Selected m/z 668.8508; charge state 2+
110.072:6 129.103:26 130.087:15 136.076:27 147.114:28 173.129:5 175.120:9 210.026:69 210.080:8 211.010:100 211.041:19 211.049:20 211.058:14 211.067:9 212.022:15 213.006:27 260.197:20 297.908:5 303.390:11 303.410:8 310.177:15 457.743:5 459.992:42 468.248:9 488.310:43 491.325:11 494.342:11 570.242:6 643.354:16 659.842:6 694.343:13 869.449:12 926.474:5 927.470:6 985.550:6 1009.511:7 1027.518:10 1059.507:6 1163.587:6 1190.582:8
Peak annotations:
- 129.103: y1-H2O
- 130.087: y1-NH3
- 136.076: Imm-Y
- 147.114: y1
- 310.177: y2
- 468.248: y4
- 643.354: b6
- 659.842: prec-H2O++
- 694.343: y6
- 869.449: b8
- 926.474: b9
- 927.470: b9 13C
- 1009.511: b10-H2O
- 1027.518: b10
- 1190.582: b11
First choice: SRLQSAPEGTYK
Confidence: 90%
Not ruled out: -
Monoisotopic mass: 1335.6783 Da | Matched intensity: 30% | Bond coverage: 5 of 11 | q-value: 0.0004 | Stretches of unproven order: S1-A6, P7-E8

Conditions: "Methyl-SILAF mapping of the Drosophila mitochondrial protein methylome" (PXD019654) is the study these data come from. The sample was sourced from Drosophila melanogaster. The protein sample was treated with trypsin for digestion. Fragmentation technique: HCD.